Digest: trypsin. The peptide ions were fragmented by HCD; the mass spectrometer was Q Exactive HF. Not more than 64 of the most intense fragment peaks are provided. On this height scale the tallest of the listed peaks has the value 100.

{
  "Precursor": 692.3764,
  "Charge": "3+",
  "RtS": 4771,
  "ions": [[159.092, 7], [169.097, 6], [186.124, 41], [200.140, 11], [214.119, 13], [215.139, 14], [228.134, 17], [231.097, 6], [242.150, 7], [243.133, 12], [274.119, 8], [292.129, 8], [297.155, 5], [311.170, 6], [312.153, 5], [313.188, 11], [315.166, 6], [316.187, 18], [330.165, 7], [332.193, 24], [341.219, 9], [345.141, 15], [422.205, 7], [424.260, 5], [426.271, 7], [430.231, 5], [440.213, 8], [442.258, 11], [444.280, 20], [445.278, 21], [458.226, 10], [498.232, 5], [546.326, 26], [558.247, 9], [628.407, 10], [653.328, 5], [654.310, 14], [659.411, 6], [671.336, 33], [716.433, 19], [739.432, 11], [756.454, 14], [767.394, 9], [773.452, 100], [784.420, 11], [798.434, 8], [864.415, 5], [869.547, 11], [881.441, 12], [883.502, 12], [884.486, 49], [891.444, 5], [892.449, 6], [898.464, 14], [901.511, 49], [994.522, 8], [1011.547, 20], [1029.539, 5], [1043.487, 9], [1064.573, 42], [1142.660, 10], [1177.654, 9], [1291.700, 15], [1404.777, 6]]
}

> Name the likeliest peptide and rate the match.
1) NVTENILNLYQGGLTLGQK [very strong]

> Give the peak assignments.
[(332.193, "y3"), (445.278, "y4"), (546.326, "y5"), (659.411, "y6"), (716.433, "y7"), (773.452, "y8"), (901.511, "y9"), (1064.573, "y10"), (1177.654, "y11"), (1291.700, "y12"), (1404.777, "y13"), (214.119, "b2"), (315.166, "b3"), (558.247, "b5"), (671.336, "b6"), (784.420, "b7"), (898.464, "b8"), (1011.547, "b9"), (883.502, "y9-H2O"), (884.486, "y9-NH3"), (442.258, "y9-H2O²⁺"), (297.155, "b3-H2O"), (653.328, "b6-H2O"), (654.310, "b6-NH3"), (767.394, "b7-NH3"), (881.441, "b8-NH3"), (994.522, "b9-NH3"), (186.124, "a2"), (200.140, "int(NI-CO)"), (215.139, "int(LT)"), (228.134, "int(NI)"), (231.097, "int(TE)"), (292.129, "int(YQ)"), (341.219, "int(NIL)"), (345.141, "int(TEN)"), (458.226, "int(TENI)")]
Likely interfering peptide: IESWLQAIKPSL (2+), giving b2 243.133, y3 316.187, b3 330.165, y4 444.280, y6 628.407, y8 869.547, y10 1142.660